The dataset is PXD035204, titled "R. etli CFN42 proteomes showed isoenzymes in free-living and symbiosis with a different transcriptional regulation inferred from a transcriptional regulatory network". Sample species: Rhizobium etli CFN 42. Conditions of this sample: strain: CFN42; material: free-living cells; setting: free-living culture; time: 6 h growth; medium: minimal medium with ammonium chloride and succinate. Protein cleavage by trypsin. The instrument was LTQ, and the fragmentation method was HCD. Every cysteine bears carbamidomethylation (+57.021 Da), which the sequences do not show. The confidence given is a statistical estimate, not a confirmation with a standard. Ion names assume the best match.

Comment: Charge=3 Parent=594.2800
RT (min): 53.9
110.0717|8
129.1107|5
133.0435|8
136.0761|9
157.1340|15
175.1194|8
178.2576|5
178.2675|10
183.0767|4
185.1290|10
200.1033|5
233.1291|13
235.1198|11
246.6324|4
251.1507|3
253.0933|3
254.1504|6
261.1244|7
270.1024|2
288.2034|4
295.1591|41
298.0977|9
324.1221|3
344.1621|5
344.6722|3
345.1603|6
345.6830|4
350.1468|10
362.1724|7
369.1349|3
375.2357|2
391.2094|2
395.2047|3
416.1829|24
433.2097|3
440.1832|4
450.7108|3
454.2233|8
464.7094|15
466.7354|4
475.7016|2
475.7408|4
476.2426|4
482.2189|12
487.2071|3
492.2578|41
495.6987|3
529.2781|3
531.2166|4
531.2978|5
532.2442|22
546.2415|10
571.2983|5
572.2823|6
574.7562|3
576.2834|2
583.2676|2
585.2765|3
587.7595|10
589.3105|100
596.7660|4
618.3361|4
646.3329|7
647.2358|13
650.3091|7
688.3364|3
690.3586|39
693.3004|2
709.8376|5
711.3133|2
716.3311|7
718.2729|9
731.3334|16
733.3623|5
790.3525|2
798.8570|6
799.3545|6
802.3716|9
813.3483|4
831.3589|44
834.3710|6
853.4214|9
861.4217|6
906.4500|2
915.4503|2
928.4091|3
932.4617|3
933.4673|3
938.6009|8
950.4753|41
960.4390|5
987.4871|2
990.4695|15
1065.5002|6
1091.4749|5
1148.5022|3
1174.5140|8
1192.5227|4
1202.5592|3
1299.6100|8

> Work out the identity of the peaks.
  175.1194 y1 +R
  395.2047 y3 +GY
  492.2578 y4 +P
  246.6324 y4++
  589.3105 y5 +P
  295.1591 y5++
  690.3586 y6 +T
  345.6830 y6++
  853.4214 y7 +Y
  950.4753 y8 +P
  475.7408 y8++
  1065.5002 y9 +D
  1202.5592 y10 +H
  1299.6100 y11 +P
  650.3091 y11++
  798.8570 y13++ +CH
  834.3710 y14++ +A
  185.1290 b2 +LA
  345.1603 b3 +C
  482.2189 b4 +H
  716.3311 b6 +PH
  831.3589 b7 +D
  416.1829 b7++
  928.4091 b8 +P
  464.7094 b8++
  1091.4749 b9 +Y
  546.2415 b9++
  1192.5227 b10 +T
  596.7660 b10++
  572.2823 y5-NH3
  932.4617 y8-H2O
  466.7354 y8-H2O++
  709.8376 y12-H2O++
  813.3483 b7-H2O
  1174.5140 b10-H2O
  587.7595 b10-H2O++
  157.1340 a2
  454.2233 a4
  688.3364 a6
  233.1291 int PY-CO
  235.1198 int HP
  253.0933 int HD
  261.1244 int PY
  270.1024 int CH-CO
  298.0977 int CH
  344.1621 int PYT-H2O
  350.1468 int PHD
  362.1724 int PYT
  369.1349 int ACH
  487.2071 int HPHD
  711.3133 int PHDPYT
  110.0717 immonium H
  133.0435 immonium C(cam)
  136.0761 immonium Y
  476.2426 y8++ iso1
  799.3545 y13++ iso1
  933.4673 y8-H2O iso1

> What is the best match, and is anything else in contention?
LACHPHDPYTPPGYR (99%)

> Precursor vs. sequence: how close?
From the calculated m/z, 594.2790, an error of +1.7 ppm follows.

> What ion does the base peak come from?
m/z 589.3105 is due to y5, that is, the last 5 residues (PPGYR), charge 1+.